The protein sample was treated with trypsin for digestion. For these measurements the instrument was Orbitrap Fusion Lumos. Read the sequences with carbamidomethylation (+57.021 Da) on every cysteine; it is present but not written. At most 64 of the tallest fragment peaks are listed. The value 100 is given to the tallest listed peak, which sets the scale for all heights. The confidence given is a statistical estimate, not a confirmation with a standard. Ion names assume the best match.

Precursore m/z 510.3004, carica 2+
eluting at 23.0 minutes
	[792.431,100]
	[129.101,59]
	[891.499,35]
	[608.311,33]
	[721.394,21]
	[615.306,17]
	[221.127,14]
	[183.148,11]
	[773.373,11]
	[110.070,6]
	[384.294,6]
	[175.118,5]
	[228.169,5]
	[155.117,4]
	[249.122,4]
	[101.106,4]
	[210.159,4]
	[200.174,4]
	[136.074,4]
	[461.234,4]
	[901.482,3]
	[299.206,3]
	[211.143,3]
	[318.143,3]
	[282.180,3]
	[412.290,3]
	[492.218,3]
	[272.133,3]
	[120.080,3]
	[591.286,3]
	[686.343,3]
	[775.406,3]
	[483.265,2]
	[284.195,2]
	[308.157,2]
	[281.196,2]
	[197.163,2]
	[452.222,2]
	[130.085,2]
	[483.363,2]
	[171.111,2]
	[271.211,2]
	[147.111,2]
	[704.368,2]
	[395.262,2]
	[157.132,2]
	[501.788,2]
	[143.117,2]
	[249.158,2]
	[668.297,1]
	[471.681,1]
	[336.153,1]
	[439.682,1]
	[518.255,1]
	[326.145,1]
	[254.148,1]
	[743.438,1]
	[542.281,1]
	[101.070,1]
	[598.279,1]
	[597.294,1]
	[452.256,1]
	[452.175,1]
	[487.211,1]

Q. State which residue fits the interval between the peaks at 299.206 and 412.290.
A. The gap comes to 113.084. The residue that fits is leucine or isoleucine (L/I), residue mass 113.084.

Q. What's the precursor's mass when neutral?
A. Result 1018.586 Da; calc: (m/z − 1.00728) × 2.

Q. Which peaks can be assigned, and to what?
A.
175.118  y1 +R
452.222  y3 +YN
608.311  y5 +VG
721.394  y6 +I
792.431  y7 +A
891.499  y8 +V
228.169  b2 +KV
299.206  b3 +A
412.290  b4 +I
272.133  y2-NH3
492.218  y4-NH3
591.286  y5-NH3
704.368  y6-NH3
775.406  y7-NH3
210.159  b2-H2O
211.143  b2-NH3
281.196  b3-H2O
282.180  b3-NH3
395.262  b4-NH3
101.106  a1
200.174  a2
271.211  a3
384.294  a4
501.788  p-NH3^2+
143.117  internal VA-CO
171.111  internal VA
284.195  internal VAI
136.074  Y immonium

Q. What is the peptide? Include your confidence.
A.
1. KVAIVGYNR: almost certain

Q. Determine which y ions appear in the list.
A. y1, y3, y5, y6, y7 and y8.

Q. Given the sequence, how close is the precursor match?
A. The calculated value is m/z 510.3035, and the resulting error is -6.0 ppm.